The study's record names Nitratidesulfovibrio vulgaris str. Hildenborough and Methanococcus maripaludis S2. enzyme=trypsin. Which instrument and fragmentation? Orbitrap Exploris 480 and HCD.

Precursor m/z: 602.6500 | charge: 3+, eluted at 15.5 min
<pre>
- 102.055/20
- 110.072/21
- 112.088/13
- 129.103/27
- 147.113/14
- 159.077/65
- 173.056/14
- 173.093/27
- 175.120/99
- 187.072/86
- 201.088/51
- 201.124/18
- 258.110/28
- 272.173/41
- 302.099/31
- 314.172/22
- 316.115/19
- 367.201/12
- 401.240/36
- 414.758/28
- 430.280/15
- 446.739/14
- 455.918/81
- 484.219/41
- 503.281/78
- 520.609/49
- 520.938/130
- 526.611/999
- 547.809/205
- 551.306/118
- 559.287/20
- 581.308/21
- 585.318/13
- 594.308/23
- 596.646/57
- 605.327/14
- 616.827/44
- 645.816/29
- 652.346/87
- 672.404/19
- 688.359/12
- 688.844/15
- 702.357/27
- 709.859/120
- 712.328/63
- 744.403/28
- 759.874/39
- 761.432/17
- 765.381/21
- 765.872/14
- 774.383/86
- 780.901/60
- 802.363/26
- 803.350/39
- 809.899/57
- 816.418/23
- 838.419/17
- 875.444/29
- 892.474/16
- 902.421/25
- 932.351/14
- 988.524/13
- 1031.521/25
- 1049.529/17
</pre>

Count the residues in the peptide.
A total of 15 residues.

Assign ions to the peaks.
y1 +R (175.120), y4 +AAI (430.280), y6 +LE (672.404), y7 2+ +R (414.758), y9 2+ +HE (547.809), y10 2+ +D (605.327), y13 3+ +PDR (526.611), b6 (712.328), b11 2+ (688.844), b13 2+ +AA (759.874), b14 2+ +I (816.418), y13-NH3 2+ (780.901), y14-NH3 2+ (838.419), a2 (201.124), prec-H2O 3+ (596.646), immonium E (102.055), immonium H (110.072), immonium R-NH3 (112.088)

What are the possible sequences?
LDPDRDHERLEAAIR [secure]
Likely co-fragmented peptide: AEIMTEVTRR/2 at m/z 603.32, with b2 (201.088), b3 (314.172), y6 (761.432), y7 (892.474), b9 (1031.521)